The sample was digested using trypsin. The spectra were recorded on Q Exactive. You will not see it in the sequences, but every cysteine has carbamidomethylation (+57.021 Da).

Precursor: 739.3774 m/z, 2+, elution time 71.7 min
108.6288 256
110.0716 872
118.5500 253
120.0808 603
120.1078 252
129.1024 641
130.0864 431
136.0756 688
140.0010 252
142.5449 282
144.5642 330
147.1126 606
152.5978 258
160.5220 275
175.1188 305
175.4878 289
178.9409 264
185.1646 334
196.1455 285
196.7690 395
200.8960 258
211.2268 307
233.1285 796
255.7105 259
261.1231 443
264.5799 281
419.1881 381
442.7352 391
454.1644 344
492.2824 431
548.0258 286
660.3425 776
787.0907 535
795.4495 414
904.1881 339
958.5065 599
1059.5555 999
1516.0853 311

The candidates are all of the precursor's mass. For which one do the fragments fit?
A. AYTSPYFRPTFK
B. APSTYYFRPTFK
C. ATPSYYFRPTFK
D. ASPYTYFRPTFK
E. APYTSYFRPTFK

D. Matched b and y fragment ions: 4 for A, 4 for B, 4 for C, 7 for D and 4 for E.

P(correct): 99%
Interpreted peaks:
- y1, 147.1126
- y4, 492.2824
- y6, 795.4495
- y7, 958.5065
- y8, 1059.5555
- y10++, 660.3425
- b4, 419.1881
- y1-H2O, 129.1024
- y1-NH3, 130.0864
- immonium F, 120.0808
- immonium Y, 136.0756